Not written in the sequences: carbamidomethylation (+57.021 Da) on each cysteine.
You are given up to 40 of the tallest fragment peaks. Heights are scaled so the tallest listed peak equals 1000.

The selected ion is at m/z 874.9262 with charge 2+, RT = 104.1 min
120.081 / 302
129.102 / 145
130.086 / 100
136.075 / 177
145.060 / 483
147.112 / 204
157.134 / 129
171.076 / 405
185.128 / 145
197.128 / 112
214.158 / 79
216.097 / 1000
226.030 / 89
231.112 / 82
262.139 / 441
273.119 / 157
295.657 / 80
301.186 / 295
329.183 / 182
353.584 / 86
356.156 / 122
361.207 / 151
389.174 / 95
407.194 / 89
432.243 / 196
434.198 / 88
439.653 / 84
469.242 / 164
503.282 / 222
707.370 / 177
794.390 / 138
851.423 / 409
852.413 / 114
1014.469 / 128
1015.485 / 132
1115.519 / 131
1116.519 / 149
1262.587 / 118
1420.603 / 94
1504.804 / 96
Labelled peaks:
147.112: y1
262.139: y2
361.207: y3
432.243: y4
707.370: y7
851.423: y9
1115.519: y11
1262.587: y12
145.060: b2
216.097: b3
329.183: b4
129.102: y1-H2O
130.086: y1-NH3
469.242: b6-H2O
301.186: a4
157.134: int(AI-CO)
185.128: int(AI)
407.194: int(GTFT)
120.081: F immonium
136.075: Y immonium
1116.519: y11 13C
Possible peptides:
  SGAIGTFTYGSAFGAVDK [very high]
Modifications: none
Formula: C79H117N19O26
Calculated mass: 1747.8417 Da
Precursor error: -2.2 ppm
Bond coverage: 11 of 17
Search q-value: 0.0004
From protein: NAD(P)-binding protein (DASC09_023010, A0AAV5QJW5)
Position in protein: 231-248
Stretches of unproven order: S1-G2, G5-T6, T8-Y9, G10-S11, A12-G14

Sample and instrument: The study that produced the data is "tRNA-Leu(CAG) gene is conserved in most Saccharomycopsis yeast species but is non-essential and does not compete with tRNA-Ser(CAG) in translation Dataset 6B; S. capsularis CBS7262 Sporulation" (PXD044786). Organism: Saccharomycopsis capsularis. For digestion, trypsin was used. Spectra from Q Exactive, fragmentation method HCD.